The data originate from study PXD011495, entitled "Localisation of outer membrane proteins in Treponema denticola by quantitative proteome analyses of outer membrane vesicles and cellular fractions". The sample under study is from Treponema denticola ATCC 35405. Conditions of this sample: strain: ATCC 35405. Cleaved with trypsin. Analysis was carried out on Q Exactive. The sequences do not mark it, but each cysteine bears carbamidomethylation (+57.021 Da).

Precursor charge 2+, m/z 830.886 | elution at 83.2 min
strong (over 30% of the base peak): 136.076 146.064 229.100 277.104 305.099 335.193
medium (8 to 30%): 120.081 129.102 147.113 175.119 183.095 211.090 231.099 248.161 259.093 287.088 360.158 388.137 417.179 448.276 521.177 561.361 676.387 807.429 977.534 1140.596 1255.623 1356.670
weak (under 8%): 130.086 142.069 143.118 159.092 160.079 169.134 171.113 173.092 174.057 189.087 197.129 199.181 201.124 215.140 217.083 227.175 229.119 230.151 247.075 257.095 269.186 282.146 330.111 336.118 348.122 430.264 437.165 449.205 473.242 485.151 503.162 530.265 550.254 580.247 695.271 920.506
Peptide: [Acetyl]-MMTDYGLMDLLSTK (prob. 85%); or none of these (prob. 15%)
Molecular formula: C71H117N15O24S3 | Monoisotopic mass: 1659.7558 Da | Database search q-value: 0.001 | Observed mass: 1659.757 Da
What each peak is: a1 (146.064), a2 (277.104), y3 (335.193), immonium Y (136.076), b2 (305.099), y9 (977.534), y1-18 (129.102), y4 (448.276), y5 (561.361), b2-18 (287.088), y7 (807.429), int LMD (360.158), y1 (147.113), y2 (248.161), b4 (521.177), int GLMD (417.179), y12 (1356.670), y6 (676.387), y10 (1140.596), b3-18 (388.137), y11 (1255.623), y1-17 (130.086), int TDYG (437.165), b4-18 (503.162), int LL (227.175), int LS (201.124), int TD (217.083), int GL (171.113), int MTD (348.122), int MD (247.075), int DL (229.119), y8 (920.506), b1 (174.057), int LMDL (473.242), int GL-28 (143.118), y2-18 (230.151), int MTD-18 (330.111), y4-18 (430.264), int DYG (336.118), int ST (189.087), int LL-28 (199.181), int DYGL (449.205)